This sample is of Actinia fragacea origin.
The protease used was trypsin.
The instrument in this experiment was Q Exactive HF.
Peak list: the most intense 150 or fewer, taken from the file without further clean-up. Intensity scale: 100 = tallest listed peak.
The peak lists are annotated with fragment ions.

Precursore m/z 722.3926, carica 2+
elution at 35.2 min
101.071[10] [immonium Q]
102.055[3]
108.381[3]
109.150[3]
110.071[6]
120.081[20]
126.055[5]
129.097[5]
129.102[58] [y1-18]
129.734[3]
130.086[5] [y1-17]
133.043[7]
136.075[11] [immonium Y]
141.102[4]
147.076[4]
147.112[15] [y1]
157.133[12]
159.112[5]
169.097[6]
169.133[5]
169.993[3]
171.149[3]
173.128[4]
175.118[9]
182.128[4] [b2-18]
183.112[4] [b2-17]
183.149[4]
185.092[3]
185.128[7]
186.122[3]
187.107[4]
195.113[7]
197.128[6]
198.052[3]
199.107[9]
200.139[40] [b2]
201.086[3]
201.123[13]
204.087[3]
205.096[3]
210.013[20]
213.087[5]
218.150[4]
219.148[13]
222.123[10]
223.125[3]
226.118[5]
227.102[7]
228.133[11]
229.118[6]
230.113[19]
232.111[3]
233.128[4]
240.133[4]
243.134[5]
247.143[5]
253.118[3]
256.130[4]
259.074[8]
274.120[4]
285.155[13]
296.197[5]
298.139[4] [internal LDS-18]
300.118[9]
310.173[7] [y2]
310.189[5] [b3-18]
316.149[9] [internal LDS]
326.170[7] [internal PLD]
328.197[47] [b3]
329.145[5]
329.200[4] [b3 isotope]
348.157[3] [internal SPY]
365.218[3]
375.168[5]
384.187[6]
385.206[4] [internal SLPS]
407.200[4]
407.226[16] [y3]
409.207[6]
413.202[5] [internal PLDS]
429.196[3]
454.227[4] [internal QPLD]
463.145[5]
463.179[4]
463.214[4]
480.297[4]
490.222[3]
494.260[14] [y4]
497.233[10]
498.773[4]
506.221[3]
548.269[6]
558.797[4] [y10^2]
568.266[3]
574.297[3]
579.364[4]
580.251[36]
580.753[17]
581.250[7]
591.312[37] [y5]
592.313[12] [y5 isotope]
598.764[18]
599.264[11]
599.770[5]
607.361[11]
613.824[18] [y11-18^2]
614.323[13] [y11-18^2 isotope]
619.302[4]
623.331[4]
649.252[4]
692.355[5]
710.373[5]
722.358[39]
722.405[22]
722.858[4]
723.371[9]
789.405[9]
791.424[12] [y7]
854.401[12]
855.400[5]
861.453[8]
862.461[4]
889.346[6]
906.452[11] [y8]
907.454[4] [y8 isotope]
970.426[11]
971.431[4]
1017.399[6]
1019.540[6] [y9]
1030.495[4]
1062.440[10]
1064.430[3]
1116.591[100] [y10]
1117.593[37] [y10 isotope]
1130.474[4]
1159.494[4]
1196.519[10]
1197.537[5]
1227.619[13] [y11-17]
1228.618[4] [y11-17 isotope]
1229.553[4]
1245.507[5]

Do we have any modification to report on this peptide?
No, none to report.

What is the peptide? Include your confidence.
AKQPLDSLPSPYK (near certain)

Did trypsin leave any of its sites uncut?
Uncut after K2; total 1.